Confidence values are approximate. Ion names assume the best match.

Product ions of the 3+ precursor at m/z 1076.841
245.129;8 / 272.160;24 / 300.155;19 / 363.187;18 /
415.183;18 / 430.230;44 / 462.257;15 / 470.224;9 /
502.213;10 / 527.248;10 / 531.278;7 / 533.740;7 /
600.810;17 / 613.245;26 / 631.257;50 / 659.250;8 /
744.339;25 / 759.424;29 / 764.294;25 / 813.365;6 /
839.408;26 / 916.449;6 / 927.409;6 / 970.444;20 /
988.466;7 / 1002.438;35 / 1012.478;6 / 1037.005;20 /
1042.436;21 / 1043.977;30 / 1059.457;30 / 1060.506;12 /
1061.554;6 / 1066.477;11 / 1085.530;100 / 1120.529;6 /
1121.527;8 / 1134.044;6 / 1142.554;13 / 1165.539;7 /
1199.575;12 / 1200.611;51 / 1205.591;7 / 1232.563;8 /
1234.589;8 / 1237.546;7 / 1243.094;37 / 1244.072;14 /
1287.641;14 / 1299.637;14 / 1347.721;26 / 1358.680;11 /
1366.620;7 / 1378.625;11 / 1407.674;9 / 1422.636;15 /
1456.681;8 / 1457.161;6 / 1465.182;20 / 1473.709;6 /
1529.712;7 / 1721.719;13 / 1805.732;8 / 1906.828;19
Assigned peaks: y3 +SEK (363.187), y4 +V (462.257), y7 +PTV (759.424), y11 (1200.611), y11^2+ (600.810), y12 +S (1287.641), y13 +A (1358.680), y14 +D (1473.709), y17^2+ +TKE (916.449), y20^2+ +PGS (1037.005), y21^2+ +P (1085.530), y22^2+ +N (1142.554), y23^2+ +N (1199.575), y24^2+ +S (1243.094), y25^2+ +I (1299.637), y27^2+ +SE (1407.674), y28^2+ +D (1465.182), y29^2+ +E (1529.712), b2 +(cam)-IE (300.155), b3 +D (415.183), b4 +S (502.213), b5 +E (631.257), b6 +I (744.339), b9 +SNN (1059.457), y14-NH3 (1456.681), y22-NH3^2+ (1134.044), b5-H2O (613.245), b7-H2O (813.365), b8-H2O (927.409), b9-NH3 (1042.436), a2 (272.160)
Likeliest peptide: (cam)-IEDSEISNNPPGSTKEDASPSEQPTVVSEK
Posterior probability: 0.80
Close rivals: IE(cam)DSEISNNPPGSTKEDASPSEQPTVVSEK 0.10; something unlisted 0.10
The peaks do not settle the modification site.

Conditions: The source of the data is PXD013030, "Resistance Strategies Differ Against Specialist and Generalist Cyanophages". Recorded for this sample: organism: Synechococcus; treatment: cyanophage infection. Digestion was done with trypsin. These are HCD spectra acquired on Q Exactive.